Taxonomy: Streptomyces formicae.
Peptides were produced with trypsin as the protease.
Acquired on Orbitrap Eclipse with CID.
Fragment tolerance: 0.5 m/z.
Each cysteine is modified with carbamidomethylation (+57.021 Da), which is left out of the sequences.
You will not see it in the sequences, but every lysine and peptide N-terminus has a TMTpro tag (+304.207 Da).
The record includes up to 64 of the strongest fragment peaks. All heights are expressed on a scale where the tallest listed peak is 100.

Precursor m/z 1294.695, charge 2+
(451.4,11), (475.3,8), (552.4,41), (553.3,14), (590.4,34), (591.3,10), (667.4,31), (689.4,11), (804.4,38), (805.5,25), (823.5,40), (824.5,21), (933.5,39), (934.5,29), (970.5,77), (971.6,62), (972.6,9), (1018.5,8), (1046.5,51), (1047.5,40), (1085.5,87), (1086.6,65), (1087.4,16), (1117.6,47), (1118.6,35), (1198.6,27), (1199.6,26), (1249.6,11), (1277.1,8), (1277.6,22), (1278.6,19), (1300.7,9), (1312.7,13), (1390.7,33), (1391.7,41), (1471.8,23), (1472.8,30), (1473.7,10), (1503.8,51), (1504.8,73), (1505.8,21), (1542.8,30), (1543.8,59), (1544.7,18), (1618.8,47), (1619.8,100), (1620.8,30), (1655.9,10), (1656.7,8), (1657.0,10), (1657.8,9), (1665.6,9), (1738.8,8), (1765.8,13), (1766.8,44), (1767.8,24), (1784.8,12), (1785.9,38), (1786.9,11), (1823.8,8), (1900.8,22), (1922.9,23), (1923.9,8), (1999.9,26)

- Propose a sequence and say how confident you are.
  AVDVDEIACLIDFGVDTK (prob. 0.99)

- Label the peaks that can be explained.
  451.4 = y(1) | 475.3 = b(2) | 552.4 = y(2) | 553.3 = y(2) isotope | 590.4 = b(3) | 591.3 = b(3) isotope | 667.4 = y(3) | 689.4 = b(4) | 804.4 = b(5) | 823.5 = y(5) | 824.5 = y(5) isotope | 933.5 = b(6) | 934.5 = b(6) isotope | 970.5 = y(6) | 1018.5 = a(7) | 1046.5 = b(7) | 1047.5 = b(7) isotope | 1085.5 = y(7) | 1086.6 = y(7) isotope | 1117.6 = b(8) | 1118.6 = b(8) isotope | 1198.6 = y(8) | 1249.6 = a(9) | 1277.6 = b(9) | 1278.6 = b(9) isotope | 1390.7 = b(10) | 1471.8 = y(10) | 1503.8 = b(11) | 1542.8 = y(11) | 1618.8 = b(12) | 1655.9 = y(12) | 1656.7 = y(12) isotope | 1765.8 = b(13) | 1784.8 = y(13)

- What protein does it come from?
  Non-ribosomal peptide synthetase (KY5_0910, A0A291Q341), residues 319 to 336.

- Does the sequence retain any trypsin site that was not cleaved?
  There are none.

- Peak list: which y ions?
  y1, y2, y3, y5, y6, y7, y8, y10, y11, y12 and y13.